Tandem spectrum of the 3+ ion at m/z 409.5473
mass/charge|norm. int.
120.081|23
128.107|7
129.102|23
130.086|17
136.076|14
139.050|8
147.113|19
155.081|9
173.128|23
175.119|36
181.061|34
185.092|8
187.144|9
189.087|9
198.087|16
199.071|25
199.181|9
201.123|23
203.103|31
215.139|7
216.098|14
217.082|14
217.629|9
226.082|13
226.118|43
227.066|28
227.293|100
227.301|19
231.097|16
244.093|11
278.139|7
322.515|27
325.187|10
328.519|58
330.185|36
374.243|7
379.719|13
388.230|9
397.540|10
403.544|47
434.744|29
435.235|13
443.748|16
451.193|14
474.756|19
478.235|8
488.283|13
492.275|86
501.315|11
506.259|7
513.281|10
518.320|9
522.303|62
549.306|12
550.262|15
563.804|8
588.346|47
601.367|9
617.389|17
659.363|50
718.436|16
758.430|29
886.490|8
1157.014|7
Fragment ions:
imm. F 120.081
y1 175.119
a2 216.098
b2-H2O 226.082
internal-PQ 226.118
b2-NH3 227.066
b2 244.093
internal-PQV 325.187
y8+++ 328.519
y5++ 330.185
y6++ 379.719
parent-H2O+++ 403.544
y7-H2O++ 434.744
y7-NH3++ 435.235
y7++ 443.748
b4-H2O 451.193
y8++ 492.275
y4 522.303
b5-H2O 550.262
y5 659.363
y6 758.430
y7 886.490
Suggested sequence: QDPQVHSFIR
Estimated probability: 99%
Modifications: none
Calculated mass: 1225.6204 Da
Precursor mass error: -0.2 ppm
Bond coverage: 6 of 9
Protein: Inactive rhomboid protein 1 (RHBDF1, Q96CC6)
Location: 481-490
Organism: Homo sapiens
Observed mass: 1225.620 Da

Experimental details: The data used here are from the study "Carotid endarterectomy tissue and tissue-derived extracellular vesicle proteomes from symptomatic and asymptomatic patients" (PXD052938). Taxonomy: Homo sapiens. The proteins had been digested by trypsin. The instrument was Orbitrap Exploris 480, and the fragmentation method was HCD.